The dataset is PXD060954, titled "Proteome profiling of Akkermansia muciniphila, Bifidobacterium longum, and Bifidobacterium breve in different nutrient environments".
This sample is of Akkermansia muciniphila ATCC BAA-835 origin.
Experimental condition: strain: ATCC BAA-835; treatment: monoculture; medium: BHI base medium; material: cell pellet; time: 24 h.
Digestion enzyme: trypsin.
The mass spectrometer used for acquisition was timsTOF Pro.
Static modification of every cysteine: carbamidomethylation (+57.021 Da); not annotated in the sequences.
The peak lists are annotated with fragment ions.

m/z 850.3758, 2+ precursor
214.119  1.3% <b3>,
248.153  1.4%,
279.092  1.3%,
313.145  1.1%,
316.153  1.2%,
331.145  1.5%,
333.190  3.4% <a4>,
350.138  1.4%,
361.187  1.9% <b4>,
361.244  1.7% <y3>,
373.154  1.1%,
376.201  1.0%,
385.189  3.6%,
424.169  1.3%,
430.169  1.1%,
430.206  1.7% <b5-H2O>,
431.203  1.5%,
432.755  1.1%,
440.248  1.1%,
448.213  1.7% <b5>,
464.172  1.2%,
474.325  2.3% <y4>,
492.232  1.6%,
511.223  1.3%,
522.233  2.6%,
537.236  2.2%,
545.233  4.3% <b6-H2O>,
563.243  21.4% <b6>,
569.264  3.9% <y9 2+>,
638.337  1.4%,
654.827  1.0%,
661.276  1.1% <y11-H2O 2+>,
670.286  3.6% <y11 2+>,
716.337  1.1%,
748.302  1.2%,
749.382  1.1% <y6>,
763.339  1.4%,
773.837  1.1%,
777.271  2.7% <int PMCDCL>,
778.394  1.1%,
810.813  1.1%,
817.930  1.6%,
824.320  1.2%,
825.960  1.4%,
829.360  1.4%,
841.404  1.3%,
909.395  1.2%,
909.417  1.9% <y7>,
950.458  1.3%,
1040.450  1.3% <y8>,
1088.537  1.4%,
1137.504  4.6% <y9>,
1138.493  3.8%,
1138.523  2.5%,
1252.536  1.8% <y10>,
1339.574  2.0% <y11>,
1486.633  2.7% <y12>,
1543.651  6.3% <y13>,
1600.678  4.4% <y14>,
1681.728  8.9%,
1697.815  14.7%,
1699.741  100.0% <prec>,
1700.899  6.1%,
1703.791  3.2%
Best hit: VGGFSDPMCDCLLTK (99%)
Mods: only the fixed ones; Formula: C71H114N18O24S3; Monoisotopic mass: 1698.7416 Da; Share of listed intensity explained: 67%; Cleavages seen: 11 of 14; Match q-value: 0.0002; Protein's organism: Akkermansia muciniphila; Cleavage: one end was not made by the enzyme